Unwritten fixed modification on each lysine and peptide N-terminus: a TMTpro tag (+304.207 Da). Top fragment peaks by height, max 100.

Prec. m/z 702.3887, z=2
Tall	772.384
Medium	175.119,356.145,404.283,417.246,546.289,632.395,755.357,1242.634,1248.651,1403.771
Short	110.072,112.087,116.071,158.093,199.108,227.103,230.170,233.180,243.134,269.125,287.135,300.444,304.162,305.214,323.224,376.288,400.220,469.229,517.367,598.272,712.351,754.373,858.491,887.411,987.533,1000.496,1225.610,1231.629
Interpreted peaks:
175.119	y1
304.162	y2
417.246	y3
546.289	y4
772.384	y6
887.411	y7
1000.496	y8
404.283	b1
517.367	b2
632.395	b3
858.491	b5
987.533	b6
158.093	y1-17
287.135	y2-17
400.220	y3-17
754.373	y6-18
755.357	y6-17
376.288	a1
1403.771	precursor
199.108	internal-PE-28
227.103	internal-PE
243.134	internal-EL
356.145	internal-PEE
469.229	internal-PEEL
598.272	internal-PEELE
112.087	Imm-R-17
305.214	whole tag
Best match: VLDPEELER (99%)
Formula: C55[13C]7H103N13[15N]2O21 | Calculated monoisotopic mass: 1402.7628 Da | Precursor mass error: -0.0 ppm | Intensity explained: 80% | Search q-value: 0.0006 | Protein match: Myomesin-2 (MYOM2, P54296) | Residues: 995-1003 | Organism: Homo sapiens | Measured neutral mass: 1402.763 Da | Specificity: one end was not made by the enzyme | Order not shown by the fragments: P4-E5

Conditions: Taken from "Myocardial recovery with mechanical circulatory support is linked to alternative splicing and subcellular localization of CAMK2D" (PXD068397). The sample originates from Homo sapiens. Digestion was done with trypsin. Recorded on Q Exactive HF-X. Note that fragments of known charge are reported as if singly charged.